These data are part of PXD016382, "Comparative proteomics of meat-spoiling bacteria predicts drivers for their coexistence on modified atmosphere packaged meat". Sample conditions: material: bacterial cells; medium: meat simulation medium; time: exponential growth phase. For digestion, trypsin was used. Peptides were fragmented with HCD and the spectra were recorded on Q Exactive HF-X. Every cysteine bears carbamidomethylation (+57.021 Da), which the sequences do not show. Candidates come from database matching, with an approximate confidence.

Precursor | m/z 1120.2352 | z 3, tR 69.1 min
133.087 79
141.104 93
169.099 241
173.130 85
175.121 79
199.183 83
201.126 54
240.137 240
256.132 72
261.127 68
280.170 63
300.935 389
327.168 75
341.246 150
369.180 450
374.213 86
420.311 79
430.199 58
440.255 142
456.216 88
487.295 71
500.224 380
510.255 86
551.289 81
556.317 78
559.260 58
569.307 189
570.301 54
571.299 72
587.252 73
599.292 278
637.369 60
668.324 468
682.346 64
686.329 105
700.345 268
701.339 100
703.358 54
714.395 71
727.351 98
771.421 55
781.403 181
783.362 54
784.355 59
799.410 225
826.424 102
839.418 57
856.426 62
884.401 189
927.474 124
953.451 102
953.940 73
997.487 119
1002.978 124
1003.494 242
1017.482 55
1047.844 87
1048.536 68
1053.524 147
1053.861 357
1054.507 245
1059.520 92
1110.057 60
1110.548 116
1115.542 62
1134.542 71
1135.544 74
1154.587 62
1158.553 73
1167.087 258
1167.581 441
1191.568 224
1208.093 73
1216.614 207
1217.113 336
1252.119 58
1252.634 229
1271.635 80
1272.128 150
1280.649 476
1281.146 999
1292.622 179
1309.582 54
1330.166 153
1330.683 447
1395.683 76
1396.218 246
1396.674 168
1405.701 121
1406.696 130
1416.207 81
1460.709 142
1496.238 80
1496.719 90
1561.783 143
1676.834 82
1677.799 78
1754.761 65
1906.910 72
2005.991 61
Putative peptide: LSPAAEMVGAVNTIVNDDGVLTGHITDGTGFMR
Posterior probability: 99%
Modifications: none | Theoretical neutral mass: 3357.6333 Da | Bonds covered: 24 of 32 | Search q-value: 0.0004 | Protein: Shikimate dehydrogenase (NADP(+)) (aroE, A0A7Z8G3W0) | Protein's organism: Carnobacterium divergens | Precursor neutral mass: 3357.684 Da
Ion assignments: 1281.15 -> y25^2 iso1, 1280.65 -> y25^2, 668.32 -> y6, 369.18 -> int(PAAE), 1167.58 -> y22^2 iso1, 500.22 -> int(PAAEM), 1053.86 -> y31^3 iso1, 1217.11 -> y23^2 iso1, 599.29 -> int(PAAEMV), 700.35 -> b7, 1167.09 -> y22^2, 240.14 -> int(PAA), 799.41 -> b8, 1191.57 -> y11, 1216.61 -> y23^2, 884.40 -> y8, 569.31 -> b6, 781.40 -> y15^2, 1292.62 -> y12, 1330.17 -> y26^2, 1272.13 -> y25-NH3^2, 1053.52 -> y31^3, 1561.78 -> y15, 440.26 -> b5, 1406.70 -> y13 iso1, 927.47 -> b10, 1002.98 -> y19^2, 1405.70 -> y13, 997.49 -> y9, 953.45 -> y18^2, 1059.52 -> y20^2, 510.26 -> y4, 173.13 -> a2, 1676.83 -> y16, 551.29 -> b6-H2O, 1416.21 -> b29-H2O^2, 1271.64 -> y25-H2O^2, 175.12 -> y1, 1395.68 -> y27^2, 327.17 -> int(SPAA), 1135.54 -> y10 iso1, 1158.55 -> y22-NH3^2, 1208.09 -> y23-NH3^2, 256.13 -> int(SPA), 1134.54 -> y10, 280.17 -> b3-H2O, 856.43 -> b9, 1110.06 -> y21^2, 1252.12 -> y24^2, 559.26 -> y10-NH3^2, 703.36 -> y13^2, 201.13 -> b2, 783.36 -> y7